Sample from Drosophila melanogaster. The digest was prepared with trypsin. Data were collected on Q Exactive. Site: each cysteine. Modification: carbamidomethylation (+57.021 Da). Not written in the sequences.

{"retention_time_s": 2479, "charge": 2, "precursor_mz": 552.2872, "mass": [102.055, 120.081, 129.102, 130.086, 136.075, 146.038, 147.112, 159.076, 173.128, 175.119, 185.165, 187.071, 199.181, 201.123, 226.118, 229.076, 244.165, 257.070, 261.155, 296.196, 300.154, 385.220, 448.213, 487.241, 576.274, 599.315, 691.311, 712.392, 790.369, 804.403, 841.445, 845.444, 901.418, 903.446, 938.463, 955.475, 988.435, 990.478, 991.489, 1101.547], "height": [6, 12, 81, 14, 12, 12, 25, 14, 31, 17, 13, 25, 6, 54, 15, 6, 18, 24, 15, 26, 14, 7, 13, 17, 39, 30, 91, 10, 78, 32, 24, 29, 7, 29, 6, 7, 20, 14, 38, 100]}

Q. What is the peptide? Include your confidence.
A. ISIVDQGSER (confidence 0.99)

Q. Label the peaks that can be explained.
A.
175.119	y1
448.213	y4
576.274	y5
790.369	y7
903.446	y8
990.478	y9
201.123	b2
296.196	b3-H2O
173.128	a2
102.055	imm(E)

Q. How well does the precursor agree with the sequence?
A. The error is -1.8 ppm, given a calculated m/z of 552.2882.

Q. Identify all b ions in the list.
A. b2.

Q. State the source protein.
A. Rhea, isoform B (rhea, Q9VSL8), residues 2793 to 2802.

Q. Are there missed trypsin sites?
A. None present.